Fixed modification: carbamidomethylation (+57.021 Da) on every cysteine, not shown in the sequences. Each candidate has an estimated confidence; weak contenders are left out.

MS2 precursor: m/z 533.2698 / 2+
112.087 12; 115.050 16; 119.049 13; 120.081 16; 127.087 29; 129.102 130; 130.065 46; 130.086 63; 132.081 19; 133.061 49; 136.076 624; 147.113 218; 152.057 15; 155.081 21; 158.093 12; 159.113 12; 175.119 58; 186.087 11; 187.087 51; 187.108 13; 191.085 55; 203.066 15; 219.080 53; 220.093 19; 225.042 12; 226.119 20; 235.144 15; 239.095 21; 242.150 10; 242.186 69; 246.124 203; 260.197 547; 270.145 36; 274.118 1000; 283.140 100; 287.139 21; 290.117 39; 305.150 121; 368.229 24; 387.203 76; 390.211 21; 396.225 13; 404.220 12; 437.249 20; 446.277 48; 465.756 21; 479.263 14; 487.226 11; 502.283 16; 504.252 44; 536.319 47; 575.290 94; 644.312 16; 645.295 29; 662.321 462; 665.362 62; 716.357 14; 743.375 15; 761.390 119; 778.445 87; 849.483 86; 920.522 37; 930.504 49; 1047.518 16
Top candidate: [Formyl]-IYVSANSGAR
Match confidence: fairly confident, 85%
Modified residues: formylation on the N-terminus | Calculated mass: 1064.5251 Da | Intensity explained: 32% | Backbone bonds with an ion: 6 of 9 | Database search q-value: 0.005
Ion assignments:
112.087 12 R-NH3 immonium; 115.050 16 unknown; 119.049 13 unknown; 120.081 16 unknown; 127.087 29 unknown; 129.102 130 unknown; 130.065 46 unknown; 130.086 63 unknown; 132.081 19 unknown; 133.061 49 unknown; 136.076 624 Y immonium; 147.113 218 unknown; 152.057 15 unknown; 155.081 21 unknown; 158.093 12 y1-NH3; 159.113 12 unknown; 175.119 58 y1; 186.087 11 unknown; 187.087 51 unknown; 187.108 13 unknown; 191.085 55 unknown; 203.066 15 unknown; 219.080 53 unknown; 220.093 19 unknown; 225.042 12 unknown; 226.119 20 unknown; 235.144 15 unknown; 239.095 21 unknown; 242.150 10 unknown; 242.186 69 unknown; 246.124 203 unknown; 260.197 547 unknown; 270.145 36 unknown; 274.118 1000 unknown; 283.140 100 unknown; 287.139 21 b2-H2O; 290.117 39 unknown; 305.150 121 b2; 368.229 24 unknown; 387.203 76 unknown; 390.211 21 y4; 396.225 13 unknown; 404.220 12 b3; 437.249 20 unknown; 446.277 48 unknown; 465.756 21 unknown; 479.263 14 unknown; 487.226 11 y5-NH3; 502.283 16 unknown; 504.252 44 y5; 536.319 47 unknown; 575.290 94 y6; 644.312 16 y7-H2O; 645.295 29 y7-NH3; 662.321 462 y7; 665.362 62 unknown; 716.357 14 unknown; 743.375 15 y8-H2O; 761.390 119 y8; 778.445 87 unknown; 849.483 86 unknown; 920.522 37 unknown; 930.504 49 unknown; 1047.518 16 unknown

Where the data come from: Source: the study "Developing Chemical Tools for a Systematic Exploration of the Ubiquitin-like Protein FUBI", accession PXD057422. The analysed material came from Homo sapiens. Recorded for this sample: strain: HEK293T; material: cell lysate pulldown; extract: neutravidin affinity pulldown. Protease for the digest: trypsin. Instrument for these spectra: Orbitrap Exploris 480. Note that fragments of known charge are reported as if singly charged.